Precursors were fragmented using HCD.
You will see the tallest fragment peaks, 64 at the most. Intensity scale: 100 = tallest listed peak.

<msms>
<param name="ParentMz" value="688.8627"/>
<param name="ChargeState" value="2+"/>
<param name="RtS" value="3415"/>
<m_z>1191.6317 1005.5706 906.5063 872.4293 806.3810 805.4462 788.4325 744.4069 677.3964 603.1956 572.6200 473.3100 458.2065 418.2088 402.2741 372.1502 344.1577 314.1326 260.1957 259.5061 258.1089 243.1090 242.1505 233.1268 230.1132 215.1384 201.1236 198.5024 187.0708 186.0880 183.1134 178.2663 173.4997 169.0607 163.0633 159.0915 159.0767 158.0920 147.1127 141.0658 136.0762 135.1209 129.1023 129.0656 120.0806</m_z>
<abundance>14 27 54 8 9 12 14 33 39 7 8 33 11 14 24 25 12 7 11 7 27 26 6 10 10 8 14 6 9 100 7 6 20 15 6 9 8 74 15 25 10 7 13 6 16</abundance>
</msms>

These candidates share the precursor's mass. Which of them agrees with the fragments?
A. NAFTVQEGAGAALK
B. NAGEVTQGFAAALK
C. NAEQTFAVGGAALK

Answer: B (NAGEVTQGFAAALK). Ion types: b and y; matched: 5 for A, 12 for B and 5 for C.

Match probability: 99%
Peak labels: 120.0806 immonium F, 129.0656 internal AG, 129.1023 y1-H2O, 147.1127 y1, 158.0920 a2, 159.0767 internal GE-CO, 169.0607 b2-NH3, 183.1134 internal VT-H2O, 186.0880 b2, 187.0708 internal GE, 201.1236 internal VT, 230.1132 internal TQ, 243.1090 b3, 258.1089 internal AGE, 260.1957 y2, 344.1577 a4, 372.1502 b4, 402.2741 y4, 473.3100 y5, 677.3964 y7, 788.4325 y8-NH3, 805.4462 y8, 906.5063 y9, 1005.5706 y10, 1191.6317 y12